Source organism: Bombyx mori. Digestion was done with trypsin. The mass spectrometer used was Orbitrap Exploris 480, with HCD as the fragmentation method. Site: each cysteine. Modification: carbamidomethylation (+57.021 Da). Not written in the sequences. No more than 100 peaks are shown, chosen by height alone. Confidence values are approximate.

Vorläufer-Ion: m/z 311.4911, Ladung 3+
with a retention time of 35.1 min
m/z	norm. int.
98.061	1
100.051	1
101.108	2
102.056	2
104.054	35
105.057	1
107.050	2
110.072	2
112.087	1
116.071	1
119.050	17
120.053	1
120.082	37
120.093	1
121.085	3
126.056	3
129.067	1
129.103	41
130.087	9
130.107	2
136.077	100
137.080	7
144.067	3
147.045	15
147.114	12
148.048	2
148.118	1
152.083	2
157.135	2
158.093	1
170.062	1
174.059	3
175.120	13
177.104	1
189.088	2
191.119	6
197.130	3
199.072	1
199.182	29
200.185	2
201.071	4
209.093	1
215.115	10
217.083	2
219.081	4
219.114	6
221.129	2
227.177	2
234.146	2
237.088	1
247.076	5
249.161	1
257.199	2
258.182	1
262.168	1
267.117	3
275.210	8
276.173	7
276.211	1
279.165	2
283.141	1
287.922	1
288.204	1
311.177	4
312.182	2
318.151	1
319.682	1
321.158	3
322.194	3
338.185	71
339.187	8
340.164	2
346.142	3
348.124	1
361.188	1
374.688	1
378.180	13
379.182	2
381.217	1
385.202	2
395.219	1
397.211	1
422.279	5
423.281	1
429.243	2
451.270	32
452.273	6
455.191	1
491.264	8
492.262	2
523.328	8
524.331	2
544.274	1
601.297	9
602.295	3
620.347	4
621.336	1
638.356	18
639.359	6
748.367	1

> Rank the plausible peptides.
YMDTFKK
ID confidence: 0.99

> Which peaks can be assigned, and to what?
101.11 [immonium K]; 104.05 [immonium M]; 105.06 [immonium M isotope]; 120.08 [immonium F]; 121.09 [immonium F isotope]; 129.10 [y1-H2O+]; 130.09 [y1-NH3+]; 130.11 [y1-H2O+ isotope]; 136.08 [immonium Y]; 137.08 [immonium Y isotope]; 147.11 [y1+]; 148.12 [y1+ isotope]; 257.20 [y2-H2O+]; 258.18 [y2-NH3+]; 262.17 [y4++]; 267.12 [a2+]; 275.21 [y2+]; 276.21 [y2+ isotope]; 319.68 [y5++]; 348.12 [internal MDT]; 385.20 [y6++]; 422.28 [y3+]; 423.28 [y3+ isotope]; 523.33 [y4+]; 524.33 [y4+ isotope]; 620.35 [y5-H2O+]; 638.36 [y5+]; 639.36 [y5+ isotope]

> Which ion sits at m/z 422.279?
m/z 422.279 is assigned as y3+, that is, the last 3 residues (FKK), charge 1+.

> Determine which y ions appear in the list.
y1, y2, y3, y4, y5 and y6.

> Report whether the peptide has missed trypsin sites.
It contains 1, located after K6.

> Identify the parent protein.
Importin N-terminal domain-containing protein (A0A8R2R6G2), residues 652 to 658; the same sequence is also encoded elsewhere (other genes: 1).